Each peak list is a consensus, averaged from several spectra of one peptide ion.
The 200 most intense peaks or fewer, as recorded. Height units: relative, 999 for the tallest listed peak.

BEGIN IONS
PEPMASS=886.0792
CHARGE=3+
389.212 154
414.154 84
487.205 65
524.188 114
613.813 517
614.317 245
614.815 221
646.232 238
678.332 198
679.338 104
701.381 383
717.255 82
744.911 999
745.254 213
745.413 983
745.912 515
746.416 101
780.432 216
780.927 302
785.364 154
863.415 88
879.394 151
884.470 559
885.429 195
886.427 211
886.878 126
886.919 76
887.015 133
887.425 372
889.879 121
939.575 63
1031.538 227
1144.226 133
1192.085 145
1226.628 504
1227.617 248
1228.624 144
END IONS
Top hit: DC(cam)PLC(cam)GADIEGIEPDAELQALVDR 0.90
Modifications: carbamidomethylation on C2 and carbamidomethylation on C5; Chemical formula: C110H178N30O42S2; Matched intensity: 36%
Peak identities:
| m/z | ion |
|---|---|
| 389.21 | y3 |
| 613.81 | y11^2 |
| 614.32 | y11^2 isotope |
| 614.82 | y11^2 2nd isotope |
| 646.23 | b5 |
| 678.33 | y12^2 |
| 701.38 | y6 |
| 884.47 | y16^2 |
| 1226.63 | y11 |
| 1227.62 | y11 isotope |
| 1228.62 | y11 2nd isotope |

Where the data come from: Sample origin: Zea mays. MS2 fragmentation method: CID.